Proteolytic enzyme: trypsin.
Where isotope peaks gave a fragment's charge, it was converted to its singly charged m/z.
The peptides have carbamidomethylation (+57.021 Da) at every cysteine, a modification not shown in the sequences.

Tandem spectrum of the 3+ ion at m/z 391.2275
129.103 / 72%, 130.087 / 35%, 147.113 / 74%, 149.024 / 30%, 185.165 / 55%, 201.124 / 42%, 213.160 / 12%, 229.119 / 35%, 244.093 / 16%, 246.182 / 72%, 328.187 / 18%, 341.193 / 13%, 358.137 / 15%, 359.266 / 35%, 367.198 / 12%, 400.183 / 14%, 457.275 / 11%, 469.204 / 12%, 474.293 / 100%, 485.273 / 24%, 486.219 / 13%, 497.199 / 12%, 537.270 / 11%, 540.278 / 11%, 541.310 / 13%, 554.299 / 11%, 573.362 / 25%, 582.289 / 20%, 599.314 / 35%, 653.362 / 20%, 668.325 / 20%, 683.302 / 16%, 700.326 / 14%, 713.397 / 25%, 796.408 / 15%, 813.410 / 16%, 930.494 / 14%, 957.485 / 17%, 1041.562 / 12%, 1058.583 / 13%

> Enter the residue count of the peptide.
A total of 10 residues.

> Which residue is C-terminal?
K, lysine.

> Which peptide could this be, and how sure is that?
LKNENVDIVK [confident]

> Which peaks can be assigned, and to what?
mz,ion
147.113,y(1)
246.182,y(2)
359.266,y(3)
474.293,y(4)
573.362,y(5)
930.494,y(8)
1058.583,y(9)
485.273,b(4)
599.314,b(5)
813.410,b(7)
129.103,y(1)-18
130.087,y(1)-17
1041.562,y(9)-17
582.289,b(5)-17
457.275,a(4)
185.165,int. IV-28
201.124,int. DI-28
213.160,int. IV
229.119,int. DI
244.093,int. NE
328.187,int. VDI
358.137,int. NEN

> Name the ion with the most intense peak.
The signal at m/z 474.293 is annotated y(4): the last 4 residues (DIVK), charge 1+.